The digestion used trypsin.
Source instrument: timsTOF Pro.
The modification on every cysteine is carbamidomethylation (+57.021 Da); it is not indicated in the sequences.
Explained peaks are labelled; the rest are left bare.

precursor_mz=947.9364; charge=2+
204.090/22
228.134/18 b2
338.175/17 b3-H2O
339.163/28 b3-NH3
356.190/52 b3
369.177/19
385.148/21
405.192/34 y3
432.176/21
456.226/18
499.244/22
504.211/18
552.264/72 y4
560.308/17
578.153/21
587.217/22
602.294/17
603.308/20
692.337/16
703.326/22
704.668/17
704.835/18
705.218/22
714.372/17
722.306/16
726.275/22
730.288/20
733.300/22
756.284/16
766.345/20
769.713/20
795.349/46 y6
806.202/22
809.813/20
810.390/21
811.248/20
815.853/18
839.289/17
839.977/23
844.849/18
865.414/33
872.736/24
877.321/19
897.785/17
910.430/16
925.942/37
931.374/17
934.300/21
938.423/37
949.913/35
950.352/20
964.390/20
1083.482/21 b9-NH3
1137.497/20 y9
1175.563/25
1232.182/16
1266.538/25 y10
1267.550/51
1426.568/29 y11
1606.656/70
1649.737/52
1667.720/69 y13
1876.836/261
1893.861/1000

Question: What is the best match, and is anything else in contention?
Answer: QVQICEDNLNEFEEK
Estimated confidence: very likely, 90%

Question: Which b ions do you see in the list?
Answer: b2 and b3.

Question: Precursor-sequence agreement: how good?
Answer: Calculated m/z 947.9280 implies an error of +8.9 ppm.

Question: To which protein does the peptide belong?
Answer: Olfactomedin-4 (LOC113066788, A0A6P6MD43, Carassius auratus), residues 50 to 64 (shared; other genes: 5).